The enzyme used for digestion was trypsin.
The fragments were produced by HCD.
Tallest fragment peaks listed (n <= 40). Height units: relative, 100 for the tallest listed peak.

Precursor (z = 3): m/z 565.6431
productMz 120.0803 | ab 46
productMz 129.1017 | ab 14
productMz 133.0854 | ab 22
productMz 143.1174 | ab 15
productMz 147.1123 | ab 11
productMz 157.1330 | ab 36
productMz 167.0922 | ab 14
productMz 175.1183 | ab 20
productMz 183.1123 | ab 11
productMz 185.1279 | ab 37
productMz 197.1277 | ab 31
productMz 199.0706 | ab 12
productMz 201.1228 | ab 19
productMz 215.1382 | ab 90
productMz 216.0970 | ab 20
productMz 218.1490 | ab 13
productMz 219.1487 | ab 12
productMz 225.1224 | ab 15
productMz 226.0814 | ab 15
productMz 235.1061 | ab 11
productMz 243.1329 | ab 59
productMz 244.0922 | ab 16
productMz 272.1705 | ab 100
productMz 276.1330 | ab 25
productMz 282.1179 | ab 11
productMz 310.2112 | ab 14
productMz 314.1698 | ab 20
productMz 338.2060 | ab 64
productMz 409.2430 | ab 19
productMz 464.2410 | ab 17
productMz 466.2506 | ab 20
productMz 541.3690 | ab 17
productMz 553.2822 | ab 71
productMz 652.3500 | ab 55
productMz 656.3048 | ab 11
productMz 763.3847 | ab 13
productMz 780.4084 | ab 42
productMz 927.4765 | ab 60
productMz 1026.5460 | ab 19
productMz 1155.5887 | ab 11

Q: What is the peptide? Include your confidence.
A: ELLALEVFQVSH(cam)PR - 0.90

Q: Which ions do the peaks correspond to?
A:
* 120.0803 = imm. F
* 157.1330 = internal LA-CO
* 175.1183 = y1
* 185.1279 = internal LA
* 215.1382 = a2
* 225.1224 = b2-H2O
* 243.1329 = b2
* 272.1705 = y2
* 276.1330 = internal FQ
* 282.1179 = internal SH(cam)
* 314.1698 = internal ALE
* 338.2060 = b3-H2O
* 409.2430 = b4-H2O
* 464.2410 = y7(2+)
* 466.2506 = y3
* 553.2822 = y4
* 652.3500 = y5
* 763.3847 = y6-NH3
* 780.4084 = y6
* 927.4765 = y7
* 1026.5460 = y8
* 1155.5887 = y9

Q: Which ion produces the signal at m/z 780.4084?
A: You are looking at y6 at m/z 780.4084, which corresponds to the last 6 residues (QVSHPR), charge 1+.

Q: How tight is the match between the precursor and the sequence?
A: Taking 565.6457 as the calculated m/z, the error equals -4.5 ppm.

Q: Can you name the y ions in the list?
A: y1, y2, y3, y4, y5, y6, y7, y8 and y9.